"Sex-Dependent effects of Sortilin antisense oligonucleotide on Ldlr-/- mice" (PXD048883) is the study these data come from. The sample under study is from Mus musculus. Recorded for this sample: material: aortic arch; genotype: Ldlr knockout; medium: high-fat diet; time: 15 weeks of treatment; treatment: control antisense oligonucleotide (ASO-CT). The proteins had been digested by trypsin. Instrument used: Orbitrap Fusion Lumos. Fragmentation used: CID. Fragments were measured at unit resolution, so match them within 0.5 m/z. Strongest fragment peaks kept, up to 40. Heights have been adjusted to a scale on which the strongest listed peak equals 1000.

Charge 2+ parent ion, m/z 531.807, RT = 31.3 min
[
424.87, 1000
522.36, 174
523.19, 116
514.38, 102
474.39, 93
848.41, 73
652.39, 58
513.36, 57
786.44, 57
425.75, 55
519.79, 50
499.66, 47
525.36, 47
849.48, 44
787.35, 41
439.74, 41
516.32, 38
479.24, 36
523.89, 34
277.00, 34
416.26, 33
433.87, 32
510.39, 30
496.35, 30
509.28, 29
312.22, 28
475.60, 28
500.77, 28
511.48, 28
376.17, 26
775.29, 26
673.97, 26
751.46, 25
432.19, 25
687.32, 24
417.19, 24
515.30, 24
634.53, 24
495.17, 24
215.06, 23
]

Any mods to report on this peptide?
Nope.

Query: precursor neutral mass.
The neutral mass is 1061.599 Da, from (m/z − 1.00728) × 2.

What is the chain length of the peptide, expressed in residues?
Residues: 9.

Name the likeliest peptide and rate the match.
DVPVVQLHR (99%)

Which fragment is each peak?
215.06 b2, 424.87 y7++, 474.39 y8++, 510.39 b5, 522.36 parent-H2O++, 652.39 y5, 848.41 y7, 849.48 y7 13C

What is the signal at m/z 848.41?
The ion y7 accounts for m/z 848.41: the last 7 residues (PVVQLHR), charge 1+.

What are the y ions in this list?
y5, y7 and y8.

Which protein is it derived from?
Integrin alpha-8 (Itga8, A2ARA8), residues 906 to 914.